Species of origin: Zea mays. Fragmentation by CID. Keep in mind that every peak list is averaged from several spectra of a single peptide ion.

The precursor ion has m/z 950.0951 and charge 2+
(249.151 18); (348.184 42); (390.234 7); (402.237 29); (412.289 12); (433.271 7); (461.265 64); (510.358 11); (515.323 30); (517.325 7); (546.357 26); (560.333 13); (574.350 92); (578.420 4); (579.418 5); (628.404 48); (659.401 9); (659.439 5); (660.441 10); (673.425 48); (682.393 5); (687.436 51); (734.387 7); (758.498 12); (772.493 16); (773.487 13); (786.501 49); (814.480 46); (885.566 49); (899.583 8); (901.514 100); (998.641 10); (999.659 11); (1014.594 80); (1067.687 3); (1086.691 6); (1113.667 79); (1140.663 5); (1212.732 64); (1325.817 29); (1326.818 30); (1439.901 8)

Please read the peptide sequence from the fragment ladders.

Precursor m/z = 950.0951, charge = 2+, neutral mass = 1898.176 Da.

In the y series, reading runs from the C-terminus and begins at water plus a proton (19.018):
y 402.237: +383.219 = unidentified residues
y 515.323: +113.086 = L/I
y 628.404: +113.081 = L/I
y 814.480: +186.076 = W
y 901.514: +87.034 = S
y 1014.594: +113.080 = L/I
y 1113.667: +99.073 = V
y 1212.732: +99.065 = V
y 1325.817: +113.085 = L/I
Step from the last y ion to MH+: 573.37 = unidentified residues

b fragments, read from the N-terminus, starting with one proton (1.007):
b 348.184: +347.177 = unidentified residues
b 461.265: +113.081 = L/I
b 574.350: +113.085 = L/I
b 687.436: +113.086 = L/I
b 786.501: +99.065 = V
b 885.566: +99.065 = V
b 998.641: +113.075 = L/I

Putting the steps together: {347.177}LLLVVLSWLL{383.219}. This is not a full sequence. Read L as L or I.

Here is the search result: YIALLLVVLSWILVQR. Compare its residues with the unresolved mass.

Gap 347.177 -> YIA (347.185)
Gap 383.219 -> VQR (383.228)
Calculated mass 1898.176 Da; observed 1898.176 Da.

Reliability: 99%
Peak identities: {"249.151": "a2", "348.184": "b3", "402.237": "y3", "433.271": "a4", "461.265": "b4", "515.323": "y4", "546.357": "a5", "574.350": "b5", "628.404": "y5", "659.439": "a6", "687.436": "b6", "758.498": "a7", "786.501": "b7", "814.480": "y6", "885.566": "b8", "901.514": "y7", "998.641": "b9", "999.659": "b9 13C", "1014.594": "y8", "1067.687": "b10-H2O", "1113.667": "y9", "1212.732": "y10", "1325.817": "y11", "1326.818": "y11 13C"}